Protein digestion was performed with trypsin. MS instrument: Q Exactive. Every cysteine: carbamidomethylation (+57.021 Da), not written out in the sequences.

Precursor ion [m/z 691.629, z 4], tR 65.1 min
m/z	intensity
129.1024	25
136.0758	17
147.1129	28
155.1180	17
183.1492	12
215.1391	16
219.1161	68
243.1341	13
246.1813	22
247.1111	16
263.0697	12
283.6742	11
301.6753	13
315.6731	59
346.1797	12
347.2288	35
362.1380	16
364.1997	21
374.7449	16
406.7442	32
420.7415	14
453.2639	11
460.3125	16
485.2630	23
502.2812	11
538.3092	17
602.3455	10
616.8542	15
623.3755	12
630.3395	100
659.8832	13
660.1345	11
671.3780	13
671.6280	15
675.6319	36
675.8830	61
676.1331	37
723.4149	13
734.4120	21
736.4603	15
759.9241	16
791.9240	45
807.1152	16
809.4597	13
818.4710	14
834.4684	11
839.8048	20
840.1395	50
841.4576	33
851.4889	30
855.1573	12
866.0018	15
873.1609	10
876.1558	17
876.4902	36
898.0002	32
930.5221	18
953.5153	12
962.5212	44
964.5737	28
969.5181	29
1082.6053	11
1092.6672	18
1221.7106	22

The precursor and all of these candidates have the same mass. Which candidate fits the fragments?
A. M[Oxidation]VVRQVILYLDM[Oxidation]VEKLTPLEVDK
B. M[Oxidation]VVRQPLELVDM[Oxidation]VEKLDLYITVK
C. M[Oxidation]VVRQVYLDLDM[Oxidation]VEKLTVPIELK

B, that is, M[Oxidation]VVRQPLELVDM[Oxidation]VEKLDLYITVK.

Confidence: almost certain, 99%
Annotated peaks: 129.1024 is y1-H2O; 136.0758 is immonium Y; 147.1129 is y1; 215.1391 is int(IT); 219.1161 is a2; 243.1341 is b4-NH3²⁺; 246.1813 is y2; 247.1111 is b2; 263.0697 is int(DM[Oxidation]); 315.6731 is b5²⁺; 346.1797 is b3; 347.2288 is y3; 362.1380 is int(VDM[Oxidation]); 364.1997 is b6²⁺; 420.7415 is b7²⁺; 460.3125 is y4; 485.2630 is b8²⁺; 502.2812 is b4; 602.3455 is a5; 623.3755 is y5; 630.3395 is b5; 675.6319 is precursor-CH4SO⁴⁺; 675.8830 is precursor-CH4SO⁴⁺+i; 676.1331 is precursor-CH4SO⁴⁺+2i; 734.4120 is y12²⁺; 736.4603 is y6; 759.9241 is y13-CH4SO²⁺; 791.9240 is y13²⁺; 809.4597 is y14-CH4SO²⁺; 834.4684 is y7-NH3; 839.8048 is y21³⁺; 840.1395 is y21³⁺+i; 841.4576 is y14²⁺; 851.4889 is y7; 866.0018 is y15-CH4SO²⁺; 898.0002 is y15²⁺; 930.5221 is y16-CH4SO²⁺; 953.5153 is y16-H2O²⁺; 962.5212 is y16²⁺; 964.5737 is y8; 969.5181 is b8; 1082.6053 is b9; 1092.6672 is y9; 1221.7106 is y10